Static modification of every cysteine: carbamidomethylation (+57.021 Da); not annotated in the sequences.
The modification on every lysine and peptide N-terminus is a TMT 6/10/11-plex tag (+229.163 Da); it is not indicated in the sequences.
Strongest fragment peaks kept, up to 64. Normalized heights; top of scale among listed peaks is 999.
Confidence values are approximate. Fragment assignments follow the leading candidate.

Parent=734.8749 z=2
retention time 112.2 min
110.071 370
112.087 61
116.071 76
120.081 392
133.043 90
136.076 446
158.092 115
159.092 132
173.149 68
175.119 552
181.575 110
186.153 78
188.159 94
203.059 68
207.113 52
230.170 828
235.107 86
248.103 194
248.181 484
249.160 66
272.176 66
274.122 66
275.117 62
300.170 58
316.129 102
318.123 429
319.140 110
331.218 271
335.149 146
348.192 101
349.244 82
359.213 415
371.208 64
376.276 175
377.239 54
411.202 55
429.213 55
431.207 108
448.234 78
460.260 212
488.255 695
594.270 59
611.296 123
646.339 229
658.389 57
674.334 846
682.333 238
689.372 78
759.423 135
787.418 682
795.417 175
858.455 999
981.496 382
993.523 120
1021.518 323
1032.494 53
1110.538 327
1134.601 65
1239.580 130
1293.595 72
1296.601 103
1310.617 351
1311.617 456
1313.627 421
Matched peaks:
- y1, 175.119
- y2, 335.149
- y3, 448.234
- y4, 611.296
- y5, 682.333
- y6, 795.417
- y7, 981.496
- y8, 1110.538
- b1, 359.213
- b2, 488.255
- b3, 674.334
- b4, 787.418
- b5, 858.455
- b6, 1021.518
- b7, 1134.601
- y1-NH3, 158.092
- y2-NH3, 318.123
- y3-NH3, 431.207
- y4-NH3, 594.270
- a1, 331.218
- a2, 460.260
- a3, 646.339
- a4, 759.423
- a6, 993.523
- internal-AY-CO, 207.113
- internal-AY, 235.107
- internal-WI-CO, 272.176
- internal-IC, 274.122
- internal-WI, 300.170
- internal-EW, 316.129
- internal-IAY, 348.192
- internal-WIA, 371.208
- internal-EWI-H2O, 411.202
- internal-EWI, 429.213
- Imm-R-NH3, 112.087
- Imm-C(cam), 133.043
- Imm-Y, 136.076
- Imm-W, 159.092
- tag ion, 230.170
Rank 1: EEWIAYICR
Probability: 0.99
Other possibilities: none
Formula: C64[13C]4H102N15[15N]O18S | Theoretical neutral mass: 1467.7383 Da | Precursor error: -2.1 ppm | Matched intensity: 70% | Bond coverage: 8 of 8 | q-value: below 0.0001 | Measured neutral mass: 1467.735 Da | Residues whose order the peaks leave open: none

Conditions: Sample origin: Mus musculus. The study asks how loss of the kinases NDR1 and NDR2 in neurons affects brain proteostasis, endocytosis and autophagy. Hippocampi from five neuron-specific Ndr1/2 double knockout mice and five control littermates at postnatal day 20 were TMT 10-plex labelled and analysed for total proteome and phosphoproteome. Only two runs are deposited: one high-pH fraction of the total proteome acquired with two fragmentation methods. Sample details: strain: C57BL/6J background; material: hippocampus; time: postnatal day 20; extract: total proteome (phospho-enrichment flow-through), high-pH reversed-phase fraction; tmt mix: 5 control and 5 Ndr1/2 double knockout hippocampi; fraction: high-pH fraction 4. Digest: trypsin. Precursors were fragmented using HCD; instrument: Orbitrap Eclipse.